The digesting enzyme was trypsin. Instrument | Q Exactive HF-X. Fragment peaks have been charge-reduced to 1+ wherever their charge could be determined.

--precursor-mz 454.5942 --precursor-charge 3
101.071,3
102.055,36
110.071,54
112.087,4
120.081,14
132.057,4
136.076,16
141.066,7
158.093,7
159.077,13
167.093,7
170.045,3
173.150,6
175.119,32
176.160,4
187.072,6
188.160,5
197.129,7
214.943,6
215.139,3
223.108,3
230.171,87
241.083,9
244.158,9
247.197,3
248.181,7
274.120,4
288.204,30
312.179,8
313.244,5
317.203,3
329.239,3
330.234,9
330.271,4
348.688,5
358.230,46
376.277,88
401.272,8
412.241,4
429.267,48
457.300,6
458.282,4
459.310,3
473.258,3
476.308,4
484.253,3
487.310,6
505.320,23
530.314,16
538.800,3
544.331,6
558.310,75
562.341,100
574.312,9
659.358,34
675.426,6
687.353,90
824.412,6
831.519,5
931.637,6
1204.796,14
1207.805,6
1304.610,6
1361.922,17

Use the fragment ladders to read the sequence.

Precursor m/z 454.5942 at 3+ works out to 1360.761 Da neutral mass.

We read the y series from the C-terminus, starting from water plus a proton (19.018):
y1 376.277: +357.259 = K(+229.16)
y2 505.320: +129.043 = E
y3 562.341: +57.021 = G
y4 675.426: +113.085 = L/I
Whole peptide (MH+) minus the last y ion: 686.34 = a stretch that the mass alone does not identify

Starting from a proton (1.007), the b series reads from the N-terminus:
b1 358.230: +357.223 = Q with the terminal +229.16
b2 429.267: +71.037 = A
b3 558.310: +129.043 = E
b4 687.353: +129.043 = E

Sequence matched: (tmt)-QAEEIGEK(tmt) (theoretical mass 1360.760 Da). The steps do not tell L from I, so the letters chosen there are not shown by the ladders.

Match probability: 0.99
Ion assignments: {"immonium Q": 101.071, "immonium E": 102.055, "internal GE-CO": 159.077, "internal GE": 187.072, "cleaved tag": 230.171, "y2-H2O++": 244.158, "a1+": 330.234, "b1+": 358.230, "y1+": 376.277, "a2+": 401.272, "b2-NH3+": 412.241, "b2+": 429.267, "y2-H2O+": 487.310, "y2+": 505.320, "a3+": 530.314, "y3-H2O+": 544.331, "b3+": 558.310, "y3+": 562.341, "a4+": 659.358, "y4+": 675.426, "b4+": 687.353}